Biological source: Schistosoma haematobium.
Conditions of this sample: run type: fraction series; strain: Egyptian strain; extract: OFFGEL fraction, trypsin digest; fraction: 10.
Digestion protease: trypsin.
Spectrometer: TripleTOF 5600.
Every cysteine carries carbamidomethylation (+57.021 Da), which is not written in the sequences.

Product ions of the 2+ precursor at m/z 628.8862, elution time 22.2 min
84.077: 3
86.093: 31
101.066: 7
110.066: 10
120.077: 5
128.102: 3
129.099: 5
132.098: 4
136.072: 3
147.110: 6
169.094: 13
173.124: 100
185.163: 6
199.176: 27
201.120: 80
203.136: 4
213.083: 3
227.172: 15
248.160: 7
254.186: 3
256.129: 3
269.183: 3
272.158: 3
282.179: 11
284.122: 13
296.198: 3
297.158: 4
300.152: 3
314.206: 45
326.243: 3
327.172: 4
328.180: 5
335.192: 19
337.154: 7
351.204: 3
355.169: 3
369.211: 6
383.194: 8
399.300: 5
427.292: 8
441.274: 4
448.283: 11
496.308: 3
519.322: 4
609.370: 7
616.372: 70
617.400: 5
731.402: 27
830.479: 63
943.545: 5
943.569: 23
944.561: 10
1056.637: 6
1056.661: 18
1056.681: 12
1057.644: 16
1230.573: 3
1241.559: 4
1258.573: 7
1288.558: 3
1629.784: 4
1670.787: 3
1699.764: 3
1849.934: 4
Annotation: b2 201.120; y6 616.372; b3 314.206; y7 731.402; y3 335.192; y4 448.283; VDPA internal 383.194; b4 427.292; y2 248.160; y10 1056.637; PAIS internal 369.211; a4 399.300; y9 943.545; y5 519.322; LIVD internal 441.274; b3-H2O 296.198; VLI internal 326.243
Best hit: TVLIVDPAISTK [near certain]
Formula: C57H101N13O18
Monoisotopic mass: 1255.7388 Da
Cleavages seen: 9 of 11
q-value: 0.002
Source protein: P-type domain-containing protein (MS3_00006172, A0A922LVP2)
Location: 386-397
Neutral mass: 1255.758 Da
Stretches of unproven order: T1-V2, T11-K12